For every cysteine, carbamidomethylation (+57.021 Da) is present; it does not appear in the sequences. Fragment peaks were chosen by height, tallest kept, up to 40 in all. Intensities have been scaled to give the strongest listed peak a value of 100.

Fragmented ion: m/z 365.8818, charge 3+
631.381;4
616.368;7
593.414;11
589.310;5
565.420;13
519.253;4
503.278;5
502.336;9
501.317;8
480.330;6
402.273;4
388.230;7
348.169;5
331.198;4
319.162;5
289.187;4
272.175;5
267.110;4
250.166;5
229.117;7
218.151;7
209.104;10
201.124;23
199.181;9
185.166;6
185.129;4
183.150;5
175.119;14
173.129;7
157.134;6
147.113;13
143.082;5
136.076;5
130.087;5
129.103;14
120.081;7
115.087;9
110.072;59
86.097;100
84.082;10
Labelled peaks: 86.097 L/I immonium, 110.072 H immonium, 201.124 y2-17, 129.103 y1-18, 147.113 y1, 209.104 b2, 84.082 K-17 immonium, 115.087 int(AA-28), 120.081 F immonium, 218.151 y2, 157.134 int(LA-28), 250.166 y5^2, 130.087 y1-17, 143.082 int(AA), 185.129 int(LA), 289.187 y3, 402.273 y4
First choice: AHIFGAPLAAK (confident, 99%)
Error: -0.1 ppm; Bonds covered: 6 of 10; Protein: Membrane protein insertase YidC (yidC1, A0ABY3Z241); Residues: 144-154; Organism: Streptomyces rimosus; Precursor neutral mass: 1094.624 Da; Stretches of unproven order: A1-H2, I3-A6

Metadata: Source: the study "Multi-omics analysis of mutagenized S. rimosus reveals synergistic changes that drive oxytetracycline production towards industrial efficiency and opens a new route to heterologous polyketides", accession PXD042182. The biological source of the sample is Streptomyces rimosus subsp. rimosus. Experimental condition: material: cells. enzyme=trypsin. The instrument in this experiment was Q Exactive HF. Charge deconvolution was applied to those fragments whose charge was readable.